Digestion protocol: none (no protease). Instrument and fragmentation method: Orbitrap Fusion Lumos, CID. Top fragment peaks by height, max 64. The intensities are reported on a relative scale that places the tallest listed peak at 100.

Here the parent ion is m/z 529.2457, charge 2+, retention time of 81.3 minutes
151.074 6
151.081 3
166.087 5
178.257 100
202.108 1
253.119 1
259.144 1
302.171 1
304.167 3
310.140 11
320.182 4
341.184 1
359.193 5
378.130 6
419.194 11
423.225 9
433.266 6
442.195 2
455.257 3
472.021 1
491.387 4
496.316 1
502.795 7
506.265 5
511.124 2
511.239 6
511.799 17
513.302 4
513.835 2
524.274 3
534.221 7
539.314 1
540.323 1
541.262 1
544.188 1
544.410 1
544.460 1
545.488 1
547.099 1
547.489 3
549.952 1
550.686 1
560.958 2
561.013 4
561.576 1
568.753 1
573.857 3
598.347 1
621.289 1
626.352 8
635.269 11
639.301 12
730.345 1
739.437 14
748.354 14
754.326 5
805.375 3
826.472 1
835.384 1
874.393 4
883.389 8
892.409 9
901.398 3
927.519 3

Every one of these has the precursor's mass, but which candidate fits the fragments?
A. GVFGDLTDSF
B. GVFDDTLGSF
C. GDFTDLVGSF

B - GVFDDTLGSF. b and y ions matched: 7 for A, 15 for B and 6 for C.

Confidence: firm, 99%
Peak annotations: y1 = 166.087, y2 = 253.119, y3 = 310.140, y4 = 423.225, y5 = 524.274, y6 = 639.301, y7 = 754.326, y8 = 901.398, b3 = 304.167, b4 = 419.194, b5 = 534.221, b6 = 635.269, b7 = 748.354, b8 = 805.375, b9 = 892.409, y5-H2O = 506.265, y6-H2O = 621.289, y8-H2O = 883.389, b7-H2O = 730.345, b9-H2O = 874.393, internal TLGS = 359.193, internal FDD = 378.130
Likely also present: EVIGQVLSTL, charge 2, m/z 529.81; its peaks: y3 = 320.182, y4 = 433.266, b6 = 626.352, b7 = 739.437, b8 = 826.472, b9 = 927.519